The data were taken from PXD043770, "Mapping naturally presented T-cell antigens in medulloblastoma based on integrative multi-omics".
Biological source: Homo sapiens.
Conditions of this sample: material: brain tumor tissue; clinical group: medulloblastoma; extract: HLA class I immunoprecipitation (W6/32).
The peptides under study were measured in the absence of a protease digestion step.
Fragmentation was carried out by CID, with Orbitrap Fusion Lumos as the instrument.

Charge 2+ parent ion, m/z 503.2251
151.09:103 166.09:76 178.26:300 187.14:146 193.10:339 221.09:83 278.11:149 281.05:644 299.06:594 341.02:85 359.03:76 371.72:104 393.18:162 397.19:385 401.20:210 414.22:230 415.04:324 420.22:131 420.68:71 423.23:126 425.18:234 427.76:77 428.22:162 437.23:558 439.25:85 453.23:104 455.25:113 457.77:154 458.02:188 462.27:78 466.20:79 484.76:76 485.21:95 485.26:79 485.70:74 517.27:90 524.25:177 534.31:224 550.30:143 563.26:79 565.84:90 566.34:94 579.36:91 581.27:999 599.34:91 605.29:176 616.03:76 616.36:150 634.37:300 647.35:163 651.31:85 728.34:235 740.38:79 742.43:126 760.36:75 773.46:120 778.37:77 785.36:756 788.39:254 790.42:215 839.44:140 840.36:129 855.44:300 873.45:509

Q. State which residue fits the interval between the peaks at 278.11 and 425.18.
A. The gap amounts to 147.07; the matching residue is phenylalanine (F) at residue mass 147.07.

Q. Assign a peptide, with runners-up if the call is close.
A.
#1 GYGFGSDRF (99%)

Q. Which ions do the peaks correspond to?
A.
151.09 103 n/a
166.09 76 y1
178.26 300 n/a
187.14 146 n/a
193.10 339 a2
221.09 83 b2
278.11 149 b3
281.05 644 n/a
299.06 594 n/a
341.02 85 n/a
359.03 76 n/a
371.72 104 n/a
393.18 162 y7(2+)
397.19 385 a4
401.20 210 n/a
414.22 230 n/a
415.04 324 n/a
420.22 131 n/a
420.68 71 b8(2+)
423.23 126 n/a
425.18 234 b4
427.76 77 n/a
428.22 162 n/a
437.23 558 n/a
439.25 85 n/a
453.23 104 n/a
455.25 113 n/a
457.77 154 n/a
458.02 188 n/a
462.27 78 n/a
466.20 79 y8-17(2+)
484.76 76 n/a
485.21 95 n/a
485.26 79 n/a
485.70 74 n/a
517.27 90 n/a
524.25 177 y4
534.31 224 n/a
550.30 143 n/a
563.26 79 y5-18
565.84 90 n/a
566.34 94 n/a
579.36 91 n/a
581.27 999 y5
599.34 91 n/a
605.29 176 n/a
616.03 76 n/a
616.36 150 n/a
634.37 300 n/a
647.35 163 n/a
651.31 85 n/a
728.34 235 y6
740.38 79 n/a
742.43 126 n/a
760.36 75 n/a
773.46 120 n/a
778.37 77 n/a
785.36 756 y7
788.39 254 n/a
790.42 215 n/a
839.44 140 n/a
840.36 129 b8
855.44 300 n/a
873.45 509 n/a

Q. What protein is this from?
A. Heterogeneous nuclear ribonucleoprotein H (HNRNPH1, P31943), residues 252 to 260; it is shared, with other genes numbering 1.

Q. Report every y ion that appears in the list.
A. y1, y4, y5, y6 and y7.

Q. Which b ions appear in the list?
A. b2, b3, b4 and b8.

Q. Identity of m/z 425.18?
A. Identity of m/z 425.18: b4 - the first 4 residues (GYGF), charge 1+.